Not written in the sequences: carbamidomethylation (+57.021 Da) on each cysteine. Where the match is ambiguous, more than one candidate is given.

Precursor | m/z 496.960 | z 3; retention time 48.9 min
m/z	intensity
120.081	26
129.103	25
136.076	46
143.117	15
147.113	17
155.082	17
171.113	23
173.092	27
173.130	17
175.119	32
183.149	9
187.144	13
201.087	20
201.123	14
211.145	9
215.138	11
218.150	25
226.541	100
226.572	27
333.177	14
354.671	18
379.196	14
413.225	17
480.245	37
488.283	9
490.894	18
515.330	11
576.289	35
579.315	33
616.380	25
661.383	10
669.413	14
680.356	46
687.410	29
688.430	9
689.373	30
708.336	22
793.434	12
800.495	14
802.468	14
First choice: RQQYLLATQLVR
Match confidence: 0.99
PTMs: none; Molecular formula: C66H113N21O18; Theoretical neutral mass: 1487.8572 Da; Backbone bonds with an ion: 7 of 11; From protein: T-complex protein 1 subunit epsilon (FOMPIDRAFT_1120404, S8FIX6); Observed mass: 1487.858 Da
Peak labels: 136.076 immonium Y | 576.289 b4 | 175.119 y1 | 689.373 b5 | 687.410 y6 | 616.380 y5 | 413.225 b3 | 800.495 y7 | 802.468 b6 | 669.413 y6-H2O | 515.330 y4

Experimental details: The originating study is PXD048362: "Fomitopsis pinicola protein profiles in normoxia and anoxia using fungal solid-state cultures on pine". This one is from Fomitopsis pinicola. The sample was digested using trypsin. Recorded on Orbitrap Exploris 480.